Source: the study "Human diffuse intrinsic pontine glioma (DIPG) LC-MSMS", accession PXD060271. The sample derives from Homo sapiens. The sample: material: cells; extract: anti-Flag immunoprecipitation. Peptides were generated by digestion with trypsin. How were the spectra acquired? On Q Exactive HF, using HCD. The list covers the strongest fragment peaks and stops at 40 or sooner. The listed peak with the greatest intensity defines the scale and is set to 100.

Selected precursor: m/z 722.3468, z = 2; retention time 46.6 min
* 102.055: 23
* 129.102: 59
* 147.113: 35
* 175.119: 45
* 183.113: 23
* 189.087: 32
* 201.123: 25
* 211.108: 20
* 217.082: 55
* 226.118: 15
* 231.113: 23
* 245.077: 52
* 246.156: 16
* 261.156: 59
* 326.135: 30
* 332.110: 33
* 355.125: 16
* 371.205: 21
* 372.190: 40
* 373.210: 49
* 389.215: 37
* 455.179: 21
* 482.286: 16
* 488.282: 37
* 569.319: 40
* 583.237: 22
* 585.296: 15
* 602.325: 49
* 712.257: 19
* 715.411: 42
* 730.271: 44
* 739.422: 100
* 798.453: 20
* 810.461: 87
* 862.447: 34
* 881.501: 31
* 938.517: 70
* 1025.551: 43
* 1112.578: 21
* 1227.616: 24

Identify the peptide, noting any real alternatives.
SEDSSGAAGLSGLHR
How sure: secure

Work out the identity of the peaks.
immonium E 102.06; y_1+ 175.12; internal LS-H2O 183.11; a_2+ 189.09; internal LS 201.12; b_2+ 217.08; internal ED 245.08; b_3+ 332.11; y_4+ 482.29; y_5+ 569.32; y_7+ 739.42; y_8+ 810.46; y_9+ 881.50; y_10+ 938.52; y_11+ 1025.55; y_12+ 1112.58; y_13+ 1227.62

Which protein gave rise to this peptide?
Protein polybromo-1 (PBRM1, Q86U86), residues 931 to 945.

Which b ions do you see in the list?
b2 and b3.

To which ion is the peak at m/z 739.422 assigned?
The peak at m/z 739.422 is y_7+: the last 7 residues (GLSGLHR), charge 1+.